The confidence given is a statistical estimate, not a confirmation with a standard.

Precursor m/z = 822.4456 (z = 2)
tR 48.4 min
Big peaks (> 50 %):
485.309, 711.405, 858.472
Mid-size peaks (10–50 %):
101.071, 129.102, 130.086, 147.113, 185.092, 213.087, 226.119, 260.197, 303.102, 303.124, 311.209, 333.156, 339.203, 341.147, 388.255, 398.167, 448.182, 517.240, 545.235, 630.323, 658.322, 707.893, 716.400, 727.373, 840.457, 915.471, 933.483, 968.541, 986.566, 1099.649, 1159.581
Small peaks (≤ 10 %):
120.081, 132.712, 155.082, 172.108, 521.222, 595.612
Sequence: PDQGFIKFPEPGAIK
Estimated probability: 99%
Modifications: none
Mass error: +2.9 ppm
Intensity explained: 84%
Bonds covered: 11 of 14
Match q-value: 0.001
Taxon: Homo sapiens
Termini: one end was not made by the enzyme
Annotation: 101.071 [imm. Q] | 120.081 [imm. F] | 129.102 [y1-H2O] | 130.086 [y1-NH3] | 147.113 [y1] | 155.082 [int. PG] | 185.092 [a2] | 213.087 [b2] | 226.119 [int. PGA] | 260.197 [y2] | 333.156 [int. QGF] | 339.203 [int. PGAI] | 341.147 [b3] | 388.255 [y4] | 398.167 [b4] | 448.182 [int. DQGF] | 485.309 [y5] | 517.240 [a5] | 545.235 [b5] | 630.323 [a6] | 658.322 [b6] | 707.893 [y13-NH3++] | 711.405 [y7] | 716.400 [y13++] | 840.457 [y8-H2O] | 858.472 [y8] | 915.471 [b8-H2O] | 933.483 [b8] | 986.566 [y9] | 1099.649 [y10] | 1159.581 [b10]

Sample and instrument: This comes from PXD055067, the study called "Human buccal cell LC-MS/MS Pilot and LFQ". The sample comes from Homo sapiens. Pilot label-free proteomics of buccal cell lysates comparing patients with schizophrenia and matched healthy control subjects, to find easy-to-collect biomarkers. Buccal swab proteins were profiled by data-dependent nanoLC-MS/MS. The sample: material: buccal epithelial cells; clinical group: healthy control. Proteins were digested with trypsin. Peptides were fragmented with HCD and the spectra were recorded on Q Exactive HF-X.